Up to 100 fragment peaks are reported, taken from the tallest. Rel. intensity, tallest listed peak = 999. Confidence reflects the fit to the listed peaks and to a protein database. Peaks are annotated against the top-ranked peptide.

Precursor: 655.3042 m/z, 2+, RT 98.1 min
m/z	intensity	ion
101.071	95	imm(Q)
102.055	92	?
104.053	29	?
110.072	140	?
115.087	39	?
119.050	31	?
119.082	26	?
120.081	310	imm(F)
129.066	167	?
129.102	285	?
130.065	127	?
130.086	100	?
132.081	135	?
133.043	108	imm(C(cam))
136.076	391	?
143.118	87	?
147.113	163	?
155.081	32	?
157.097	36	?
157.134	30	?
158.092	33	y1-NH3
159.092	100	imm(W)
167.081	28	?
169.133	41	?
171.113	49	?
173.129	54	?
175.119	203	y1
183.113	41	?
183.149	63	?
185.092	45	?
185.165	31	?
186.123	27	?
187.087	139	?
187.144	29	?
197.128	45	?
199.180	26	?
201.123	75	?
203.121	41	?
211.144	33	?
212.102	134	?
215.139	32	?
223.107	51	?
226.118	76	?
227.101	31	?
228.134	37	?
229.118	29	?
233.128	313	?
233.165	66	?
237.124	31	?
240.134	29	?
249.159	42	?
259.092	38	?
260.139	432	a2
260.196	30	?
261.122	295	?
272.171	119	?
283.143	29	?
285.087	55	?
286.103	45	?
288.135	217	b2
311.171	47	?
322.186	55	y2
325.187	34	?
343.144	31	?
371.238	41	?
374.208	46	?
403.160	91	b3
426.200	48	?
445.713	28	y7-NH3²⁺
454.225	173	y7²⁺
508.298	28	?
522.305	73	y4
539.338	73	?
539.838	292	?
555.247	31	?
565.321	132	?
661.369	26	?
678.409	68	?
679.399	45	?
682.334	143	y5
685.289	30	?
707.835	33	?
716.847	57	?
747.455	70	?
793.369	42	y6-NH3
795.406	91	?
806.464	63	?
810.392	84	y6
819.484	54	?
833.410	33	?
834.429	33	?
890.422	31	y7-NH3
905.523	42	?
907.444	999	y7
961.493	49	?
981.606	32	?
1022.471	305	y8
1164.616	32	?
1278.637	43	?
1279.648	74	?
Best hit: TWDPQC(cam)SIFR
Estimated confidence: almost certain, 99%
Mods: carbamidomethylation on C6
Molecular formula: C58H84N16O17S
Calculated mass: 1308.5921 Da
Share of listed intensity explained: 38%
Protein: P2X purinoceptor 7 (P2rx7, Q9Z1M0)
Location: 221-230
Precursor neutral mass: 1308.594 Da
Residues whose order the peaks leave open: T1-W2, S7-I8

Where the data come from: The material is from Mus musculus. Conditions of this sample: genotype: wild type; material: lung; extract: integral membrane fraction (carbonate-extracted); time: adult. Digestion of the proteins employed trypsin.